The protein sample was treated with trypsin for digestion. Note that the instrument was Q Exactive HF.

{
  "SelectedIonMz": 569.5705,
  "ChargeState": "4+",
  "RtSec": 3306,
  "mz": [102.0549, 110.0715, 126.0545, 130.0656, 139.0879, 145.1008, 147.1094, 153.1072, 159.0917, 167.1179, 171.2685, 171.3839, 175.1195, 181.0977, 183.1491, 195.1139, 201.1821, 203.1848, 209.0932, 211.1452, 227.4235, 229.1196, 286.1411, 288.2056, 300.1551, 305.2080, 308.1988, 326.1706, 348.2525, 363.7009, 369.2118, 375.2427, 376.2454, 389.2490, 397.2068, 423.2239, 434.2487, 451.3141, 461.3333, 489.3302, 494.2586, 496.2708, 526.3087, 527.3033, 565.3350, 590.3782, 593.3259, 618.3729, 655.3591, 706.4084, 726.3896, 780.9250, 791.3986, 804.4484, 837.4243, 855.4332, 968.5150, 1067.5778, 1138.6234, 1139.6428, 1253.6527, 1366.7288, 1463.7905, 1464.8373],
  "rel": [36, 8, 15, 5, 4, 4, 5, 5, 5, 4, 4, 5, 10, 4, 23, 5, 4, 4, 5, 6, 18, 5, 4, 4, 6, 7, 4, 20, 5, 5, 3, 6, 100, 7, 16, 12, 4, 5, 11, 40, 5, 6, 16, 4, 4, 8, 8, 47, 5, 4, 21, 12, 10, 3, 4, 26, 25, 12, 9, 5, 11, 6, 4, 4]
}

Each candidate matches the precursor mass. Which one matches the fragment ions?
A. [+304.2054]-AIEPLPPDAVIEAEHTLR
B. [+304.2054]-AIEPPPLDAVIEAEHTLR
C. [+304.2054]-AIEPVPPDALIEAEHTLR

Result: B, [+304.2054]-AIEPPPLDAVIEAEHTLR. Matched b and y ions per candidate: 16 for A, 18 for B and 14 for C.

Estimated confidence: near certain
Ions assigned: 102.0549 = E immonium; 110.0715 = H immonium; 167.1179 = int(PP-28); 175.1195 = y1; 183.1491 = int(PL-28); 195.1139 = int(PP); 211.1452 = int(PL); 229.1196 = int(LD); 286.1411 = int(DAV); 288.2056 = y2; 300.1551 = int(LDA); 308.1988 = int(PPL); 326.1706 = int(PLD); 348.2525 = a1; 363.7009 = y6^2; 376.2454 = b1; 389.2490 = y3; 397.2068 = int(PLDA); 423.2239 = int(PPLD); 461.3333 = a2; 489.3302 = b2; 494.2586 = int(PPLDA); 526.3087 = y4; 590.3782 = a3; 593.3259 = int(PPLDAV); 618.3729 = b3; 655.3591 = y5; 726.3896 = y6; 780.9250 = y14^2; 837.4243 = y7-18; 855.4332 = y7; 968.5150 = y8; 1067.5778 = y9; 1138.6234 = y10; 1253.6527 = y11; 1366.7288 = y12; 1463.7905 = y13